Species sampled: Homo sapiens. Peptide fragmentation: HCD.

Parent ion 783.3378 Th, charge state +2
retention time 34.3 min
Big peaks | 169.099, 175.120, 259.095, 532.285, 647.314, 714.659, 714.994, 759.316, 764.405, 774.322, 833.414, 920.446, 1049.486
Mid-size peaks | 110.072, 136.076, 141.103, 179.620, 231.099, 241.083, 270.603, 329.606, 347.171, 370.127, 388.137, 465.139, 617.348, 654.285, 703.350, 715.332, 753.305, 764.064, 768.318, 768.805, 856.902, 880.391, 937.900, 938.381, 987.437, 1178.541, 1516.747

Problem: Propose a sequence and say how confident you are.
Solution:
1. EEEEESSVDGKGDR, very strong, 99%

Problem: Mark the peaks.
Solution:
y1: 175.120
a2: 231.099
b2-H2O: 241.083
b2: 259.095
y3: 347.171
b3-H2O: 370.127
b3: 388.137
y5: 532.285
y6: 647.314
y12^2+: 654.285
precursor-H2O^2+: 774.322
y8: 833.414
y9: 920.446
y10: 1049.486
y11: 1178.541

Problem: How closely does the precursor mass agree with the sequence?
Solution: m/z calculated: 783.3317. Resulting error: +7.8 ppm.

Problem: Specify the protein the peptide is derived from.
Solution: Pleckstrin homology domain-containing family G member 5 (PLEKHG5, O94827), residues 39 to 52.